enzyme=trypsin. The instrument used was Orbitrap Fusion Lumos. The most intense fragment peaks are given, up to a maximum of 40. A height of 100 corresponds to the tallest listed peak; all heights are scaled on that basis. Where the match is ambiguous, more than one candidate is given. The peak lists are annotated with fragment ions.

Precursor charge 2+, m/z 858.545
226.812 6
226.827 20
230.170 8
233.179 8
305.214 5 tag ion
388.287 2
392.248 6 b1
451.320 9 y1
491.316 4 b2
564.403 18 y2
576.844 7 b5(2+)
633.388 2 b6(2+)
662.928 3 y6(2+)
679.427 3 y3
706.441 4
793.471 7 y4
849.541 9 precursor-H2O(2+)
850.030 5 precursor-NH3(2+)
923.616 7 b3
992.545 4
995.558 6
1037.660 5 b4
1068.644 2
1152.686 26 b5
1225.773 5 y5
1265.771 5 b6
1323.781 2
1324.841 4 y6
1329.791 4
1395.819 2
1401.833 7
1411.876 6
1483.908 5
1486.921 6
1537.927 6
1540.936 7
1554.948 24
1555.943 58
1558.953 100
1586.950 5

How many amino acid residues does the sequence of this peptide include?
It contains 7 residues.

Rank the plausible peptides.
{"(+304.21)-SVK(+304.21)NDLK(+304.21)": "99%"}

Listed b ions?
b1, b2, b3, b4, b5 and b6.

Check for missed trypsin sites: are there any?
The number of missed sites is 1: after K3.

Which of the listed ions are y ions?
y1, y2, y3, y4, y5 and y6.

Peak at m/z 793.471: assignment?
You are looking at y4 at m/z 793.471, which corresponds to the last 4 residues (NDLK), charge 1+.